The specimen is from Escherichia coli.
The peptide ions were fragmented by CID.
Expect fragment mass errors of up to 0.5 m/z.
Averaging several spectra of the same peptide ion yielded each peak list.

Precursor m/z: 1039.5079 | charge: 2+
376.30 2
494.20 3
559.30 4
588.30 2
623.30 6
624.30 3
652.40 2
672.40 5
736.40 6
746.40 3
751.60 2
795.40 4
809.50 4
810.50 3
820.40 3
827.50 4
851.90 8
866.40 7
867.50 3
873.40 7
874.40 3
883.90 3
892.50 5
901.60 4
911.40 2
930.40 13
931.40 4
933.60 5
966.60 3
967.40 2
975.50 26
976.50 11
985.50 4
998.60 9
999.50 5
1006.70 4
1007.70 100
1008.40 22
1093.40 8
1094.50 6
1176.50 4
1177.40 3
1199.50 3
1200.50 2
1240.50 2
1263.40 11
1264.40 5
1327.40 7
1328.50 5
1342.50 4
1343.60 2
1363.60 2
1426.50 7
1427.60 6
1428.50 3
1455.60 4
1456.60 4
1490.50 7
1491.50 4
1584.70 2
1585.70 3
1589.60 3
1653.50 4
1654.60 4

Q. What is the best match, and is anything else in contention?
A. VLVLYYSM[+15.9949]YGHIETM[+15.9949]AR
Estimated probability: 0.99

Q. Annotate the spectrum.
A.
y4	494.20
y5	623.30
y6	736.40
y7	873.40
y8	930.40
y9	1093.40
y10	1240.50
y11	1327.40
y12	1490.50
y13²⁺	827.50
y14²⁺	883.90
b5	588.30
b8	985.50
b11	1342.50
b12	1455.60
b13	1584.70
b7-H2O	820.40
y5 13C	624.30
y7 13C	874.40
y8 13C	931.40
y9 13C	1094.50
y11 13C	1328.50
b11 13C	1343.60
b12 13C	1456.60
y12 13C	1491.50

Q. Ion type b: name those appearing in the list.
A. b5, b8, b11, b12 and b13.

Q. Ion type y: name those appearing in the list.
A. y4, y5, y6, y7, y8, y9, y10, y11, y12, y13 and y14.

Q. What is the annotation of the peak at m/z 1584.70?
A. m/z 1584.70 = b13; the first 13 residues (VLVLYYSMYGHIE), charge 1+.